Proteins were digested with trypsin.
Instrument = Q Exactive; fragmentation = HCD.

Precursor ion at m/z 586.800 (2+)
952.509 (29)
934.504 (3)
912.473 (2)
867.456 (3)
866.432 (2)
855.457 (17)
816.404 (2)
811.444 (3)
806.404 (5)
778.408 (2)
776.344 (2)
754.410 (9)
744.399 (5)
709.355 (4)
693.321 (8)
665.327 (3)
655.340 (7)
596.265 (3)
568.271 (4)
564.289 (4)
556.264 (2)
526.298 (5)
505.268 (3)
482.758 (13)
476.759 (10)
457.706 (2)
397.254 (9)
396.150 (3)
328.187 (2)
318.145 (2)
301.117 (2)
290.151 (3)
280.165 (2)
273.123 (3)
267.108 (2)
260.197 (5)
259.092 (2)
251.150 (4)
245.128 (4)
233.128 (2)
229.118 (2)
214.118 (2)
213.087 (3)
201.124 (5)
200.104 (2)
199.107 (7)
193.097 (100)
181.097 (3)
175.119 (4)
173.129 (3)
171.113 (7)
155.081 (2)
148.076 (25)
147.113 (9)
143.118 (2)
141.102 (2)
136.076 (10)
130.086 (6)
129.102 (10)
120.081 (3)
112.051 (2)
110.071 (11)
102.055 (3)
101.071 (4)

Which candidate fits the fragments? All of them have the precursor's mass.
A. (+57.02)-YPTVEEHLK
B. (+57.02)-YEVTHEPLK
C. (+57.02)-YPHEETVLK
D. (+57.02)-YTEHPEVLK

Best fit: A
Matches (b and y ions) = 11 for A, 4 for B, 6 for C and 4 for D.

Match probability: 0.85
Annotation: 193.097 is a(1), 952.509 is y(8), 855.457 is y(7), 110.071 is Imm-H, 129.102 is y(1)-H2O, 476.759 is y(8)++, 136.076 is Imm-Y, 147.113 is y(1), 397.254 is y(3), 754.410 is y(6), 693.321 is internal-PTVEEH, 199.107 is internal-PT, 655.340 is y(5), 171.113 is internal-PT-CO, 130.086 is y(1)-NH3, 201.124 is internal-TV, 260.197 is y(2), 526.298 is y(4), 251.150 is internal-HL, 102.055 is Imm-E, 181.097 is internal-PT-H2O, 173.129 is internal-TV-CO, 396.150 is internal-EEH, 290.151 is a(2), 934.504 is y(8)-H2O, 556.264 is internal-PTVEE, 776.344 is b(6), 259.092 is internal-EE, 318.145 is b(2), 267.108 is internal-EH, 229.118 is internal-VE